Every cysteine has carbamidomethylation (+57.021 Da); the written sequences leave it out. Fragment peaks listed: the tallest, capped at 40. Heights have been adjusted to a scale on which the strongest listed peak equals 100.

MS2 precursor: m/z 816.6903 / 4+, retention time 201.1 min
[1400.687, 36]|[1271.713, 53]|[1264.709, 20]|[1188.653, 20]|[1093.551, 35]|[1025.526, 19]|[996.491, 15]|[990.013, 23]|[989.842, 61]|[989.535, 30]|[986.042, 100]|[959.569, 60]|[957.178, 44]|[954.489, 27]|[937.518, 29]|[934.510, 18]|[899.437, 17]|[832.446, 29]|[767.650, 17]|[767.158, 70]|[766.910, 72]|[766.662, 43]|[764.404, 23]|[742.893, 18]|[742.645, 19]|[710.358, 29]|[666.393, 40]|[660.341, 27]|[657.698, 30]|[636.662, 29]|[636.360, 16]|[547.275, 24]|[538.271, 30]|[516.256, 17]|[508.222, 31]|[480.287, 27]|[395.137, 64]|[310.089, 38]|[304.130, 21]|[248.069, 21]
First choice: SLPPPPPSHPASQPPLPASHPSQPPVPSLPPR
Certainty: 90%
Mods: none | Molecular formula: C150H231N41O41 | Share of listed intensity explained: 49%
Ions assigned:
480.29 y9++
516.26 internal PPPSH
636.36 y12++
657.70 y19+++
666.39 y6+
766.66 y30++++
766.91 y30++++ isotope
767.16 y30++++ 2nd isotope
832.45 y16++
937.52 y18++
957.18 y28+++
959.57 y9+
986.04 y19++
989.54 y29+++
1271.71 y12+

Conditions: Species: Homo sapiens. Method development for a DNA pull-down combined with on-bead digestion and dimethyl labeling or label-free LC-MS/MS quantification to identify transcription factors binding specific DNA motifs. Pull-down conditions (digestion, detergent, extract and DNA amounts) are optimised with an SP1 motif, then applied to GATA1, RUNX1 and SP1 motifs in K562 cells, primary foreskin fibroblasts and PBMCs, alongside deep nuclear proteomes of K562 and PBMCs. Conditions of this sample: material: peripheral blood mononuclear cell nuclear extract; treatment: none (nuclear proteome); extract: nuclear extract, FASP digest; method: label-free, SAX fractionation; fraction: SAX pH 11. The fragmentation method was HCD.